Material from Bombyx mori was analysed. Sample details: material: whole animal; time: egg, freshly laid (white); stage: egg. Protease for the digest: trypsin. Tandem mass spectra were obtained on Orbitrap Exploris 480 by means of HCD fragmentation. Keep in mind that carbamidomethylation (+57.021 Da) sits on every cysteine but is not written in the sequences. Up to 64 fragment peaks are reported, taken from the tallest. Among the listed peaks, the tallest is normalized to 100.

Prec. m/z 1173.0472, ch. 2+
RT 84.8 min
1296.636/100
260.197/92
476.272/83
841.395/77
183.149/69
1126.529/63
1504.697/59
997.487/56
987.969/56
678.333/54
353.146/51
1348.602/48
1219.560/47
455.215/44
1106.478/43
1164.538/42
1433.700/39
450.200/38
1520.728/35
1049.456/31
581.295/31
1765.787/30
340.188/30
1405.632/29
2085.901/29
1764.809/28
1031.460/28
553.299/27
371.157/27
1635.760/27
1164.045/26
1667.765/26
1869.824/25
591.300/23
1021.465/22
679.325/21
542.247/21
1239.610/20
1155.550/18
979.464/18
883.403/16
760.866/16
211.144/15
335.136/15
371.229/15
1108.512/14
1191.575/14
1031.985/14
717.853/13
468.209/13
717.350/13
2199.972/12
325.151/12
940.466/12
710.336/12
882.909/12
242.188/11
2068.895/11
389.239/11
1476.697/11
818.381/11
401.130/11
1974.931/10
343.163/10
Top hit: (pyro)-QATSPIEDSHGIEGVYSDSEIK, probability 0.99
Modified residues: cyclisation to pyroglutamate on the N-terminus
Monoisotopic mass: 2344.0707 Da
Matched intensity: 90%
Measured neutral mass: 2344.080 Da
Peaks accounted for: 183.15: internal-PI-CO | 211.14: internal-PI | 242.19: y(2)-H2O | 260.20: y(2) | 340.19: internal-PIE | 343.16: a(4) | 353.15: b(4)-H2O | 371.16: b(4) | 371.23: y(3)-H2O | 389.24: y(3) | 450.20: b(5)-H2O | 455.22: internal-PIED | 468.21: b(5) | 476.27: y(4) | 542.25: internal-PIEDS | 553.30: a(6) | 581.30: b(6) | 591.30: y(5) | 678.33: y(6) | 710.34: b(7) | 717.35: y(13)^2 | 717.85: y(13)^2 13C | 760.87: y(14)^2 | 818.38: y(15)^2 | 841.40: y(7) | 882.91: y(16)^2 | 883.40: y(16)^2 13C | 940.47: y(8) | 987.97: y(18)^2 | 997.49: y(9) | 1021.47: a(10) | 1049.46: b(10) | 1106.48: b(11) | 1108.51: y(10)-H2O | 1126.53: y(10) | 1164.05: parent-H2O^2 | 1164.54: parent-NH3^2 | 1191.58: a(12) | 1219.56: b(12) | 1239.61: y(11) | 1296.64: y(12) | 1348.60: b(13) | 1405.63: b(14) | 1433.70: y(13) | 1476.70: a(15) | 1504.70: b(15) | 1520.73: y(14) | 1635.76: y(15) | 1667.77: b(16) | 1764.81: y(16) | 1869.82: b(18) | 1974.93: y(18) | 2085.90: b(20)